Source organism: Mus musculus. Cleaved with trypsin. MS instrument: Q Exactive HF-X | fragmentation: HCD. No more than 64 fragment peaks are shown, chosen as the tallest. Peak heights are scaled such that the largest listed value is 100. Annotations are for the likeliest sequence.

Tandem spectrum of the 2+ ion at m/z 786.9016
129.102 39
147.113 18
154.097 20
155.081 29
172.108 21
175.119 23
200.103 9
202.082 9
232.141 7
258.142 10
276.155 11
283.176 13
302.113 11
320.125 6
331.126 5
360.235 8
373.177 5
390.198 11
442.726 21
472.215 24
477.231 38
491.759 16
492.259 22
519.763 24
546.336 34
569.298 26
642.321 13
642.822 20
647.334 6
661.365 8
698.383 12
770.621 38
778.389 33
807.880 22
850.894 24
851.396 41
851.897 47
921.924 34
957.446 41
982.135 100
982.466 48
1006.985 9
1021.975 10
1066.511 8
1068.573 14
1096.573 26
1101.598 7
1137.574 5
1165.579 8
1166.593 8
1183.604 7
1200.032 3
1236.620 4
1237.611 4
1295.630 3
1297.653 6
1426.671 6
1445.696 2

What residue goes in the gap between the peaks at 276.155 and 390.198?
Taking the difference yields 114.043, in agreement with asparagine (N), residue mass 114.043.

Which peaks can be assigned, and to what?
147.113: y1 | 276.155: y2 | 390.198: y3 | 477.231: y4 | 647.334: y6 | 1101.598: y10 | 472.215: b4 | 698.383: b6 | 1096.573: b10 | 1183.604: b11 | 1297.653: b12 | 129.102: y1-H2O | 258.142: y2-H2O | 1068.573: a10 | 778.389: p-NH3++ | 331.126: internal SNE

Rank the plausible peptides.
READLLNNAVSNEK, probability 0.99

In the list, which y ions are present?
y1, y2, y3, y4, y6 and y10.

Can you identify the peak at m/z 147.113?
Identity of m/z 147.113: y1 - the last residue (K), charge 1+.

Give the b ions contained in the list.
b4, b6, b10, b11 and b12.